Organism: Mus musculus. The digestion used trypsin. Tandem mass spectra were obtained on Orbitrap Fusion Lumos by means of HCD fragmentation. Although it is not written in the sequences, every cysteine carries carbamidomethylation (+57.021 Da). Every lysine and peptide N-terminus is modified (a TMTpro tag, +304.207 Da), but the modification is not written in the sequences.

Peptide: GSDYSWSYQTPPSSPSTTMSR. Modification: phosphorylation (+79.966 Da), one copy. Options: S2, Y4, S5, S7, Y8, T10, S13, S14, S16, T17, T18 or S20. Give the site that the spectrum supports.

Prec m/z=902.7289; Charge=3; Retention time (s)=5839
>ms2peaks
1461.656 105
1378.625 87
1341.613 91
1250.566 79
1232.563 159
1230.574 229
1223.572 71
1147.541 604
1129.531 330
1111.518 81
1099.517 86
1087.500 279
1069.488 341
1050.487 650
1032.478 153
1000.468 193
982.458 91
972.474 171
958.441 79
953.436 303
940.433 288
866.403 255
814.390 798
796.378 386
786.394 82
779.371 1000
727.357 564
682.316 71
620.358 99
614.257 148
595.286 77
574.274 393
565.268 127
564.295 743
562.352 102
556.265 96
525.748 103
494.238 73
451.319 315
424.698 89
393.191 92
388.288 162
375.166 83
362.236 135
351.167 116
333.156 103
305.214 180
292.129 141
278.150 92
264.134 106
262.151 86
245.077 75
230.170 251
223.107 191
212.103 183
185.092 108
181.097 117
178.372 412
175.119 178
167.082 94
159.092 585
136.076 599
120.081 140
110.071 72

Fits T10, not Y8: b8 at 1250.566 and b9 at 1378.625. T10, not S7, is consistent with b7 at 1087.500, b8 at 1250.566 and b9 at 1378.625. The modification must be on T10, not on S13, to fit y11++ at 574.274, y10 at 1050.487 and y11 at 1147.541. The modification lies on T10, hence GSDYSWSYQT[Phospho]PPSSPSTTMSR.

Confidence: 99%
Assigned peaks: imm Y at 136.076, imm W at 159.092, internal-PS-H2O at 167.082, y1 at 175.119, internal-PS at 185.092, y2 at 262.151, internal-YQ-CO at 264.134, internal-YQ at 292.129, intact tag at 305.214, b1 at 362.236, y3 at 393.191, y8-H2O++ at 424.698, y4 at 494.238, y10++ at 525.748, b3 at 564.295, y11-H2O++ at 565.268, y11++ at 574.274, y5 at 595.286, y6 at 682.316, b4 at 727.357, y7 at 779.371, a5 at 786.394, b5-H2O at 796.378, b5 at 814.390, y8 at 866.403, y9 at 953.436, a6 at 972.474, b6-H2O at 982.458, b6 at 1000.468, y10-H2O at 1032.478, y10 at 1050.487, b7-H2O at 1069.488, b7 at 1087.500, y11-H2O at 1129.531, y11 at 1147.541, y12-H3PO4 at 1230.574, b8-H2O at 1232.563, b8 at 1250.566, b9 at 1378.625, b10-H3PO4 at 1461.656